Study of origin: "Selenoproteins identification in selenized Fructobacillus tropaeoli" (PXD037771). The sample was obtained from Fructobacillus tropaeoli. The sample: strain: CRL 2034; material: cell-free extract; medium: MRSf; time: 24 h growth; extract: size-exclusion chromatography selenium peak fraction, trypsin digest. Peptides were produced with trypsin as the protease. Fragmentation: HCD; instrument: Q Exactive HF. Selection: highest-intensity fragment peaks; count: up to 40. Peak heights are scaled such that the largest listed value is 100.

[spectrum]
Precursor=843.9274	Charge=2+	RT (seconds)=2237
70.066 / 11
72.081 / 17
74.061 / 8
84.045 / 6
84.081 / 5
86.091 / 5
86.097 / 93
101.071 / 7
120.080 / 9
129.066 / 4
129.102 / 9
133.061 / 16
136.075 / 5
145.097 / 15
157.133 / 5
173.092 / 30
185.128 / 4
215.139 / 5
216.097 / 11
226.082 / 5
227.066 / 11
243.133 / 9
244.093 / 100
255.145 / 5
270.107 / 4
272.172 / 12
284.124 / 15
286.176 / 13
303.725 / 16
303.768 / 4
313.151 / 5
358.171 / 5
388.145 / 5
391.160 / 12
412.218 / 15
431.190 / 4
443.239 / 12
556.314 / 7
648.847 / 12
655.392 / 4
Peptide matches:
  DQFPADKTEVIGNPR - 0.90
PTMs: none
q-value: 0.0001
Protein: UDP-N-acetylglucosamine--N-acetylmuramyl-(pentapeptide) pyrophosphoryl-undecaprenol N-acetylglucosamine transferase (murG, A0A3F3H6F6)
Residues: 150-164
Protein's organism: Fructobacillus tropaeoli
Observed mass: 1685.840 Da
Residues the ladder does not order: D1-Q2, P4-E9, G12-N13, P14-R15
Ions assigned: imm P 70.07; imm V 72.08; imm T 74.06; imm E-18 84.05; imm K-17 84.08; imm L/I 86.10; imm Q 101.07; imm F 120.08; a2 216.10; b2-18 226.08; b2-17 227.07; b2 244.09; y2-17 255.15; y2 272.17; internal-PAD 284.12; b3 391.16; internal-PADK 412.22; internal-FPAD 431.19; y4 443.24; y5 556.31; y12(2+) 648.85; y6 655.39